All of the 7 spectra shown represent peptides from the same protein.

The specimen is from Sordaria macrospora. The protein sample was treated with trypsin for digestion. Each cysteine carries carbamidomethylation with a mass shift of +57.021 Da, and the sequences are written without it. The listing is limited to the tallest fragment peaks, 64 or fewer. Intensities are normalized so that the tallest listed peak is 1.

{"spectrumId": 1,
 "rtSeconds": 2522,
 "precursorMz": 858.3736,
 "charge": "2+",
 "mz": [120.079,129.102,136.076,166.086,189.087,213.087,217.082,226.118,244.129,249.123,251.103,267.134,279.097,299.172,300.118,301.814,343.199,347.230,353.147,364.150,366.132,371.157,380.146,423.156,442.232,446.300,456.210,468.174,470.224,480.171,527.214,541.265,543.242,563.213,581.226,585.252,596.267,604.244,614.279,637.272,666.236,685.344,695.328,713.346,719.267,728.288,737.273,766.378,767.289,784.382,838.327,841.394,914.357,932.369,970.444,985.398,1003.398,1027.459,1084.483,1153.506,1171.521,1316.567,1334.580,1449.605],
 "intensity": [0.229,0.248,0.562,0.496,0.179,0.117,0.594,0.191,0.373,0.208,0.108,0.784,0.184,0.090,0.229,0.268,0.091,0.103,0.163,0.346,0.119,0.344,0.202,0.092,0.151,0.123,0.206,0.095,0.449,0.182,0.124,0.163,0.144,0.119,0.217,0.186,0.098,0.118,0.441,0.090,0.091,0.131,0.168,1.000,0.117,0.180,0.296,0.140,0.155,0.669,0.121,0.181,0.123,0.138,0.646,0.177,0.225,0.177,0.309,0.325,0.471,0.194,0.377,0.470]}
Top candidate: KDPDSAVAGEGGSYDTF
P(correct): 0.99
Other candidates: none
Fragment ions:
| m/z | ion |
|---|---|
| 120.079 | imm F |
| 136.076 | imm Y |
| 166.086 | y1 |
| 189.087 | int. DT-CO |
| 213.087 | int. DP |
| 217.082 | int. DT |
| 226.118 | b2-H2O |
| 244.129 | b2 |
| 249.123 | y2-H2O |
| 251.103 | int. SY |
| 267.134 | y2 |
| 279.097 | int. YD |
| 299.172 | int. AVAG |
| 300.118 | int. PDS |
| 364.150 | y3-H2O |
| 371.157 | int. PDSA |
| 380.146 | int. YDT |
| 456.210 | b4 |
| 470.224 | int. PDSAV |
| 527.214 | y4-H2O |
| 541.265 | int. PDSAVA |
| 543.242 | b5 |
| 596.267 | b6-H2O |
| 614.279 | b6 |
| 695.328 | b7-H2O |
| 713.346 | b7 |
| 728.288 | y7-H2O |
| 766.378 | b8-H2O |
| 784.382 | b8 |
| 841.394 | b9 |
| 914.357 | y9-H2O |
| 932.369 | y9 |
| 970.444 | b10 |
| 985.398 | y10-H2O |
| 1003.398 | y10 |
| 1027.459 | b11 |
| 1084.483 | b12 |
| 1153.506 | b13-H2O |
| 1171.521 | b13 |
| 1316.567 | b14-H2O |
| 1334.580 | b14 |
| 1449.605 | b15 |

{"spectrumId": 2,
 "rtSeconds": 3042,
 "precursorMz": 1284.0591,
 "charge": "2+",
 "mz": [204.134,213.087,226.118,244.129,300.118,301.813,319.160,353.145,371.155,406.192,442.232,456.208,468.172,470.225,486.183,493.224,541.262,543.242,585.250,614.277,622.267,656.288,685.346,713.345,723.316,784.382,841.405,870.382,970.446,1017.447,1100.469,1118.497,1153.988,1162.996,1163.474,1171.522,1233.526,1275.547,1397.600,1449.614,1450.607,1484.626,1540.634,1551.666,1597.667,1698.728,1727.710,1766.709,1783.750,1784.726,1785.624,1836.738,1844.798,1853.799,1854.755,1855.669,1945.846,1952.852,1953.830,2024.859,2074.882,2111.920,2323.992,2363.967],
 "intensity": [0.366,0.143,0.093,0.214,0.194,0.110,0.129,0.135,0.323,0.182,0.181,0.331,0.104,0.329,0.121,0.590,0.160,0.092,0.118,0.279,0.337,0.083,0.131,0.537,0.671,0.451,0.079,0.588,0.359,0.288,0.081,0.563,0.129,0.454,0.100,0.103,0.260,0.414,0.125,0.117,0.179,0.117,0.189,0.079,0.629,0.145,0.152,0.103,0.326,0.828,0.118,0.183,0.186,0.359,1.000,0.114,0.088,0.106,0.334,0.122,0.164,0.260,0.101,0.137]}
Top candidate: KDPDSAVAGEGGSYDTFFTESSN[Deamidated]GK
P(correct): 0.99
Other candidates: none
Fragment ions:
| m/z | ion |
|---|---|
| 204.134 | y2 |
| 213.087 | int. DP |
| 226.118 | b2-H2O |
| 244.129 | b2 |
| 300.118 | int. PDS |
| 319.160 | y3 |
| 371.155 | int. PDSA |
| 406.192 | y4 |
| 456.208 | b4 |
| 470.225 | int. PDSAV |
| 493.224 | y5 |
| 541.262 | int. PDSAVA |
| 543.242 | b5 |
| 614.277 | b6 |
| 622.267 | y6 |
| 685.346 | a7 |
| 713.345 | b7 |
| 723.316 | y7 |
| 784.382 | b8 |
| 841.405 | b9 |
| 870.382 | y8 |
| 970.446 | b10 |
| 1017.447 | y9 |
| 1118.497 | y10 |
| 1153.988 | y23-NH3^2 |
| 1171.522 | b13 |
| 1233.526 | y11 |
| 1275.547 | prec-NH3^2 |
| 1449.614 | b15 |
| 1450.607 | b15+i |
| 1540.634 | y14 |
| 1597.667 | y15 |
| 1766.709 | y17-NH3 |
| 1836.738 | y18-H2O |
| 1844.798 | b18 |
| 1854.755 | y18 |
| 1945.846 | b19 |
| 1953.830 | y19 |
| 2024.859 | y20 |
| 2074.882 | b20 |
| 2323.992 | y23 |
| 2363.967 | b23 |

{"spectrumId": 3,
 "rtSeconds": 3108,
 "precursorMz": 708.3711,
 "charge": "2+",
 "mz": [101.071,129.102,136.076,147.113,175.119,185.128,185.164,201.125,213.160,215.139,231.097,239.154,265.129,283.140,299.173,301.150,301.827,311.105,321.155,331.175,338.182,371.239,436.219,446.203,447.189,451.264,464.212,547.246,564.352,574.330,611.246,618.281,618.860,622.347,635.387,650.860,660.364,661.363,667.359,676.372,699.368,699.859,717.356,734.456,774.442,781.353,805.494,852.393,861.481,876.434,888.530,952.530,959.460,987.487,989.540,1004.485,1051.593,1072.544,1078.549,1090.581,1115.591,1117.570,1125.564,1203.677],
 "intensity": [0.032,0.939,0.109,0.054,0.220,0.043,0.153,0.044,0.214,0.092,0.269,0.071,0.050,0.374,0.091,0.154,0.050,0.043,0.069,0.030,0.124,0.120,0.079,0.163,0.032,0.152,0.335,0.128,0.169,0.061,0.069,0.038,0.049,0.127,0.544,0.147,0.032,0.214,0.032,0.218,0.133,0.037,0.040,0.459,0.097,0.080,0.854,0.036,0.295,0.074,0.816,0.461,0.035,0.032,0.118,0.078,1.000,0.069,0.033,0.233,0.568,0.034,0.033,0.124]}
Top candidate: N[Deamidated]GKYM[Oxidation]AVALLYR
P(correct): 0.99
Other candidates: none
Fragment ions:
| m/z | ion |
|---|---|
| 136.076 | imm Y |
| 175.119 | y1 |
| 185.128 | int. AL |
| 283.140 | b3-H2O |
| 301.150 | b3 |
| 311.105 | int. YM[Oxidation] |
| 321.155 | y2-NH3 |
| 338.182 | y2 |
| 436.219 | a4 |
| 446.203 | b4-H2O |
| 447.189 | b4-NH3 |
| 451.264 | y3 |
| 464.212 | b4 |
| 564.352 | y4 |
| 611.246 | b5 |
| 618.860 | y11-CH4SO^2 |
| 622.347 | y10^2 |
| 635.387 | y5 |
| 650.860 | y11^2 |
| 676.372 | prec-CH4SO^2 |
| 699.368 | prec-H2O^2 |
| 699.859 | prec-NH3^2 |
| 717.356 | b7-CH4SO |
| 734.456 | y6 |
| 781.353 | b7 |
| 805.494 | y7 |
| 852.393 | b8 |
| 888.530 | y8-CH4SO |
| 952.530 | y8 |
| 1051.593 | y9-CH4SO |
| 1078.549 | b10 |
| 1115.591 | y9 |

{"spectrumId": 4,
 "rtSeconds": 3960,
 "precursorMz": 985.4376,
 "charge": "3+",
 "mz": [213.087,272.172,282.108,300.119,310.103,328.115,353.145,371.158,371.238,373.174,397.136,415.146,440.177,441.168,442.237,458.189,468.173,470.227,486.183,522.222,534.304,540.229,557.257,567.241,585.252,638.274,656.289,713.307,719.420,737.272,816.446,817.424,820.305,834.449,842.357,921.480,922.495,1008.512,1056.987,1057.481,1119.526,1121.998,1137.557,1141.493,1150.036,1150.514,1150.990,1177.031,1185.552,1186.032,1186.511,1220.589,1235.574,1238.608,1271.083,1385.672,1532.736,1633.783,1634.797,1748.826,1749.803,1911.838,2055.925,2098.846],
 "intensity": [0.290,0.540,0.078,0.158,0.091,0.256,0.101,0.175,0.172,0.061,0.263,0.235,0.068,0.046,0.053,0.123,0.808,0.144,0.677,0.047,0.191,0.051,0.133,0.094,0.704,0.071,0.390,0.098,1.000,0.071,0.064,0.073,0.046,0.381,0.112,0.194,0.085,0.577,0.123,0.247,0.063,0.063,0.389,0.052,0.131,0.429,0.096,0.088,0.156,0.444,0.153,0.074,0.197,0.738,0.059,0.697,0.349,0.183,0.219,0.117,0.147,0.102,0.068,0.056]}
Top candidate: DPDSAVAGEGGSYDTFFTESSN[Deamidated]GKYVPR
P(correct): 0.90
Other candidates: none
Fragment ions:
| m/z | ion |
|---|---|
| 213.087 | b2 |
| 272.172 | y2 |
| 300.119 | a3 |
| 310.103 | b3-H2O |
| 328.115 | b3 |
| 371.158 | int. PDSA |
| 371.238 | y3 |
| 373.174 | int. DSAV |
| 397.136 | b4-H2O |
| 415.146 | b4 |
| 458.189 | a5 |
| 468.173 | b5-H2O |
| 470.227 | int. PDSAV |
| 486.183 | b5 |
| 534.304 | y4 |
| 557.257 | a6 |
| 567.241 | b6-H2O |
| 585.252 | b6 |
| 638.274 | b7-H2O |
| 656.289 | b7 |
| 713.307 | b8 |
| 719.420 | y6 |
| 817.424 | y7-NH3 |
| 834.449 | y7 |
| 842.357 | b9 |
| 921.480 | y8 |
| 1008.512 | y9 |
| 1056.987 | y19^2 |
| 1057.481 | y19^2+i |
| 1137.557 | y10 |
| 1141.493 | y21-NH3^2 |
| 1220.589 | y11-H2O |
| 1238.608 | y11 |
| 1385.672 | y12 |
| 1532.736 | y13 |
| 1633.783 | y14 |
| 1634.797 | y14+i |
| 1748.826 | y15 |
| 2055.925 | y18 |

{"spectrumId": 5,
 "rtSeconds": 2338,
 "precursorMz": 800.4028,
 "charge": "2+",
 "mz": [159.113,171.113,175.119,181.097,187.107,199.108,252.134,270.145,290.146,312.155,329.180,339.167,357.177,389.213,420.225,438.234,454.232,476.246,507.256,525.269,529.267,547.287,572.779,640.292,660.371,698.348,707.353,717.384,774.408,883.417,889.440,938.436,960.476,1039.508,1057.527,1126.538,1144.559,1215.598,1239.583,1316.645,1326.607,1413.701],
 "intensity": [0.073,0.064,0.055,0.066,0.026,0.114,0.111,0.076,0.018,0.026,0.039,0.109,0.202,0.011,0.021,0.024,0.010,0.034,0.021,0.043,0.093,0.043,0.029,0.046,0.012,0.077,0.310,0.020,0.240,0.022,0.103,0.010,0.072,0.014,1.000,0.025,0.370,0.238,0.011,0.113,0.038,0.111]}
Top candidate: SVPTASPADGGLASVDR
P(correct): 0.99
Other candidates: none
Fragment ions:
| m/z | ion |
|---|---|
| 159.113 | a2 |
| 171.113 | int. GL |
| 175.119 | y1 |
| 181.097 | int. PT-H2O |
| 187.107 | b2 |
| 199.108 | int. PT |
| 252.134 | int. PTA-H2O |
| 270.145 | int. PTA |
| 290.146 | y2 |
| 329.180 | int. GLAS |
| 357.177 | int. PTAS |
| 389.213 | y3 |
| 438.234 | b5-H2O |
| 454.232 | int. PTASP |
| 476.246 | y4 |
| 525.269 | b6-H2O |
| 529.267 | y11^2 |
| 547.287 | y5 |
| 572.779 | y12^2 |
| 660.371 | y6 |
| 698.348 | y15-H2O^2 |
| 707.353 | y15^2 |
| 717.384 | y7 |
| 774.408 | y8 |
| 883.417 | b10 |
| 889.440 | y9 |
| 960.476 | y10 |
| 1039.508 | y11-H2O |
| 1057.527 | y11 |
| 1126.538 | y12-H2O |
| 1144.559 | y12 |
| 1215.598 | y13 |
| 1316.645 | y14 |
| 1413.701 | y15 |

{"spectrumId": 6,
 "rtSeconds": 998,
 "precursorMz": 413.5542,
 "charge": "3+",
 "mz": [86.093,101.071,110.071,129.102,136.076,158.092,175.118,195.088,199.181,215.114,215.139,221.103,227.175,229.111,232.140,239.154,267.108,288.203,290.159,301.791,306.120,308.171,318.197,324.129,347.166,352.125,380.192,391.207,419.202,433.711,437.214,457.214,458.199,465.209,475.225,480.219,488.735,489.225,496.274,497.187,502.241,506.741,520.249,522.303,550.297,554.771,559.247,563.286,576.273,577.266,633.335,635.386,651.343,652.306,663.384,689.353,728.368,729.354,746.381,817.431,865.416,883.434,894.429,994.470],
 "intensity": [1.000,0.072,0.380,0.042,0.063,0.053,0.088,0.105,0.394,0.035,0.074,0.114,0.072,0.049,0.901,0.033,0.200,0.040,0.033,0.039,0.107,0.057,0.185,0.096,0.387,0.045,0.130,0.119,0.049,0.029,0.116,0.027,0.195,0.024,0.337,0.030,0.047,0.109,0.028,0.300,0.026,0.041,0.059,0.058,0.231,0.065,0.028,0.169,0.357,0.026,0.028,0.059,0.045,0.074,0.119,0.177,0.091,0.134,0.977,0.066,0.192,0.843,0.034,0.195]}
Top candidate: LLEHGLTQDGR
P(correct): 0.99
Other candidates: none
Fragment ions:
| m/z | ion |
|---|---|
| 101.071 | imm Q |
| 110.071 | imm H |
| 158.092 | y1-NH3 |
| 175.118 | y1 |
| 195.088 | int. HG |
| 199.181 | a2 |
| 215.114 | y2-NH3 |
| 215.139 | int. LT |
| 227.175 | b2 |
| 229.111 | y4-H2O^2 |
| 232.140 | y2 |
| 267.108 | int. EH |
| 306.120 | int. EHG-H2O |
| 308.171 | int. HGL |
| 324.129 | int. EHG |
| 347.166 | y3 |
| 380.192 | int. LEH |
| 433.711 | y8-NH3^2 |
| 437.214 | int. LEHG |
| 457.214 | y4-H2O |
| 458.199 | y4-NH3 |
| 475.225 | y4 |
| 506.741 | y9^2 |
| 522.303 | a5 |
| 550.297 | b5 |
| 554.771 | y10-NH3^2 |
| 559.247 | y5-NH3 |
| 563.286 | y10^2 |
| 576.273 | y5 |
| 635.386 | a6 |
| 663.384 | b6 |
| 689.353 | y6 |
| 728.368 | y7-H2O |
| 729.354 | y7-NH3 |
| 746.381 | y7 |
| 865.416 | y8-H2O |
| 883.434 | y8 |
| 994.470 | y9-H2O |

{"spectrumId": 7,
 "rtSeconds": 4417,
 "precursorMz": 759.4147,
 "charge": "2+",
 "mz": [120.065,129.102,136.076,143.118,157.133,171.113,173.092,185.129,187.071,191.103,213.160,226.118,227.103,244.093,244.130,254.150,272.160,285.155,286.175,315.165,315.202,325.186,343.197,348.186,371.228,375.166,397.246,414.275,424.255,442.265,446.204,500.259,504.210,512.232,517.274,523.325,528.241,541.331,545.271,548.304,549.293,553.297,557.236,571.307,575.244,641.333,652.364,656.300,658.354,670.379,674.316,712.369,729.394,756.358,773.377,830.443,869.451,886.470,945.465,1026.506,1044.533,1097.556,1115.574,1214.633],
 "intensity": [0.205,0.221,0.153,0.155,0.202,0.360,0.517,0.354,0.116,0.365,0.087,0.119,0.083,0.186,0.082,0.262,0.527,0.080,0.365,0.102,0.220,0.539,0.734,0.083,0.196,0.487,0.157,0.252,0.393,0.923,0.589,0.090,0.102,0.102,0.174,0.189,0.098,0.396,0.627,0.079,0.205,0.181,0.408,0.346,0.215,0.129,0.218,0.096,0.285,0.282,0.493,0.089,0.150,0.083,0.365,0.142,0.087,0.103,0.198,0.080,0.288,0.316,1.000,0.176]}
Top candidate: VATAVVEPYNAVLAT
P(correct): 0.99
Other candidates: none
Fragment ions:
| m/z | ion |
|---|---|
| 120.065 | y1 |
| 136.076 | imm Y |
| 143.118 | a2 |
| 157.133 | int. LA-CO |
| 171.113 | b2 |
| 173.092 | y2-H2O |
| 185.129 | int. LA |
| 191.103 | y2 |
| 213.160 | int. VL |
| 226.118 | int. ATA-H2O |
| 227.103 | int. EP |
| 244.130 | int. ATA |
| 254.150 | b3-H2O |
| 272.160 | b3 |
| 285.155 | int. NAV |
| 286.175 | y3-H2O |
| 315.202 | a4 |
| 325.186 | b4-H2O |
| 343.197 | b4 |
| 371.228 | int. TAVV |
| 375.166 | int. PYN |
| 424.255 | b5-H2O |
| 442.265 | b5 |
| 446.204 | int. PYNA |
| 504.210 | int. EPYN |
| 523.325 | b6-H2O |
| 541.331 | b6 |
| 545.271 | int. PYNAV |
| 571.307 | y6-NH3 |
| 652.364 | b7-H2O |
| 658.354 | int. PYNAVL |
| 670.379 | b7 |
| 830.443 | y8-H2O |
| 1044.533 | b10 |
| 1097.556 | b11-H2O |
| 1115.574 | b11 |
| 1214.633 | b12 |

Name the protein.
Tubulin alpha chain (SMACR_04628, A0A8S9A4Y9).

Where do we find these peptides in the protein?
LLEHGLTQDGR (26-36), KDPDSAVAGEGGSYDTF (37-53), KDPDSAVAGEGGSYDTFFTESSNGK (37-61), DPDSAVAGEGGSYDTFFTESSNGKYVPR (38-65), VATAVVEPYNAVLAT (178-192), NGKYMAVALLYR (310-321), SVPTASPADGGLASVDR (363-379).

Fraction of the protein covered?
They account for 84 of the protein's 454 residues (19%).